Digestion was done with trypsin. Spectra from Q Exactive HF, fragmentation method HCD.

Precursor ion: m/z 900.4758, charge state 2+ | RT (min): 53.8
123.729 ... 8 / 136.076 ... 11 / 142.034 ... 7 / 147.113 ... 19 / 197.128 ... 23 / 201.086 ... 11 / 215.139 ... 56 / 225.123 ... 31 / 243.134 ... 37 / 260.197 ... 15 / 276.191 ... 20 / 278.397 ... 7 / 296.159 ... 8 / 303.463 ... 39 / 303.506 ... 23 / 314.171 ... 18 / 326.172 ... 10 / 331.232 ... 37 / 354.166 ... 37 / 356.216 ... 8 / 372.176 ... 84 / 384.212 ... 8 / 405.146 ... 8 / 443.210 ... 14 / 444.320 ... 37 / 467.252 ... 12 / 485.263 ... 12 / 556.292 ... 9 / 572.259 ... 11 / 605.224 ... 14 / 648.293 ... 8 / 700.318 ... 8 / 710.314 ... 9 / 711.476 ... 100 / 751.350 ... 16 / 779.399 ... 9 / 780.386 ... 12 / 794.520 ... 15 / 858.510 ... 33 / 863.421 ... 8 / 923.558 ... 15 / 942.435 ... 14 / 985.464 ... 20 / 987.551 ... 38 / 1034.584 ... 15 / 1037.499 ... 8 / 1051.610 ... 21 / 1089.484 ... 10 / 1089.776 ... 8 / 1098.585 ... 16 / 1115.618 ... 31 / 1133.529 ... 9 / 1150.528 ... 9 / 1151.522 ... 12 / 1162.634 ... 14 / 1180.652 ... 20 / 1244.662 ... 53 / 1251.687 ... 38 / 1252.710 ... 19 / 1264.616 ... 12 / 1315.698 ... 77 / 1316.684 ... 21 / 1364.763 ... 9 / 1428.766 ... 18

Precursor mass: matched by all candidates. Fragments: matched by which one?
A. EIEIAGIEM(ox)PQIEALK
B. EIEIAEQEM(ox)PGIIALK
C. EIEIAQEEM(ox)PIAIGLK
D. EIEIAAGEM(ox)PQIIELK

Answer: B

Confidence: confident, 99%
What each peak is: y1+ +K 147.113 | y2+ +L 260.197 | y3+ +A 331.232 | y4+ +I 444.320 | y7+ +PGI 711.476 | y8+ +M(ox) 858.510 | y9+ +E 987.551 | y10+ +Q 1115.618 | y11+ +E 1244.662 | y12+ +A 1315.698 | y13+ +I 1428.766 | y14++ +E 779.399 | b2+ +EI 243.134 | b3+ +E 372.176 | b4+ +I 485.263 | b5+ +A 556.292 | b8+ +EQE 942.435 | b9+ +M(ox) 1089.484 | y9-CH4SO+ 923.558 | y10-CH4SO+ 1051.610 | y10-NH3+ 1098.585 | y11-CH4SO+ 1180.652 | y12-CH4SO+ 1251.687 | b2-H2O+ 225.123 | b3-H2O+ 354.166 | b4-H2O+ 467.252 | a2+ 215.139 | internal AE 201.086 | internal EIA-H2O 296.159 | internal EIA 314.171 | internal IEI 356.216 | internal QEM(ox) 405.146 | internal EIAE 443.210